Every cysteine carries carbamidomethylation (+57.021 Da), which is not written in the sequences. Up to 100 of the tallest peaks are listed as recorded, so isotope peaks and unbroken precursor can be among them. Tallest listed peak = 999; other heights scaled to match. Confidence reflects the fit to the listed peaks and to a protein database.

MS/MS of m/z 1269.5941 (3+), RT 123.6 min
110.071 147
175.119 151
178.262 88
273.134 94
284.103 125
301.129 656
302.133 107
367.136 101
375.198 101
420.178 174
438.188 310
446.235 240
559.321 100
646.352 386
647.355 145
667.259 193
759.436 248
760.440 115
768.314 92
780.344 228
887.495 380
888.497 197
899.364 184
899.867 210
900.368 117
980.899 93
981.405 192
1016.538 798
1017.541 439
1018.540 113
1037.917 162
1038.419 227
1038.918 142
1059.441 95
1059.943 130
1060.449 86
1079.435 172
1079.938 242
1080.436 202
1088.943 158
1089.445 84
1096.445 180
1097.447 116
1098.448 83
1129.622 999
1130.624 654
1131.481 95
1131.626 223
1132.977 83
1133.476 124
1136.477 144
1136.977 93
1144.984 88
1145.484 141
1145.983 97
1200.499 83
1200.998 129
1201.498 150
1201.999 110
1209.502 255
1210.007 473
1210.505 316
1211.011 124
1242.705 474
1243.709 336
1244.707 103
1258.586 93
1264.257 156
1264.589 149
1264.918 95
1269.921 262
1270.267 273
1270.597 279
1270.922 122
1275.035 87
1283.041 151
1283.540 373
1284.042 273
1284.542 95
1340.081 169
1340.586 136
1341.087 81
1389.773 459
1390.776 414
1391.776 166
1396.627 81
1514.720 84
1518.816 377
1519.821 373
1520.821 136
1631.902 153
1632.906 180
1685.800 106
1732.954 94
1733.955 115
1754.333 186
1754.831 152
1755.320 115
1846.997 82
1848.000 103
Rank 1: YHHNDISNDSQSHFDYNTLEFIIEQLSIAAER
Probability: 99%
Modifications: none
Chemical formula: C167H244N46O57
Monoisotopic mass: 3805.7608 Da
Bond coverage: 22 of 31
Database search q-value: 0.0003
Order not shown by the fragments: Y1-H2, N4-D5, S7-D9, S10-H13, F14-D15, A30-E31
Matched peaks: y1+ (175.12); y3+ (375.20); y4+ (446.24); y5+ (559.32); y6+ (646.35); y7+ (759.44); y8+ (887.50); y9+ (1016.54); y10+ (1129.62); y11+ (1242.71); y12+ (1389.77); y13+ (1518.82); y14+ (1631.90); y15+ (1732.95); y16+ (1847.00); b2+ (301.13); b3+ (438.19); b5+ (667.26); b6+ (780.34); b9+ (1096.45); b13++ (768.31); b15++ (899.36); b16++ (980.90); b17++ (1037.92); b19++ (1144.98); b20++ (1209.50); b21++ (1283.04); b3-H2O+ (420.18); b19-NH3++ (1136.48); b20-H2O++ (1200.50); a2+ (273.13); HND internal (367.14); H immonium (110.07); b2+ 13C (302.13); y6+ 13C (647.36); y7+ 13C (760.44); y8+ 13C (888.50); b15++ 13C (899.87); b15++ 13C2 (900.37); b16++ 13C (981.41); y9+ 13C (1017.54); y9+ 13C2 (1018.54); b17++ 13C (1038.42); b17++ 13C2 (1038.92); b9+ 13C (1097.45); b9+ 13C2 (1098.45); y10+ 13C (1130.62); y10+ 13C2 (1131.63); b19-NH3++ 13C (1136.98); b19++ 13C (1145.48); b19++ 13C2 (1145.98); b20-H2O++ 13C (1201.00); b20-H2O++ 13C2 (1201.50); b20-H2O++ 13C3 (1202.00); b20++ 13C (1210.01); b20++ 13C2 (1210.51); b20++ 13C3 (1211.01); y11+ 13C (1243.71); y11+ 13C2 (1244.71); b21++ 13C (1283.54); b21++ 13C2 (1284.04); b21++ 13C3 (1284.54); y12+ 13C (1390.78); y12+ 13C2 (1391.78); y13+ 13C (1519.82); y13+ 13C2 (1520.82); y14+ 13C (1632.91); y15+ 13C (1733.96); y16+ 13C (1848.00)

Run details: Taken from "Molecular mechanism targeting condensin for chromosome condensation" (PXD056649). The biological material was derived from Saccharomyces cerevisiae. The sample: material: recombinant full-length Sgo1 with condensin holo-complex; treatment: BS3 crosslinking; extract: gel band, GluC then trypsin digest. The peptides come from proteins digested with trypsin. Data acquired on Orbitrap Fusion Lumos.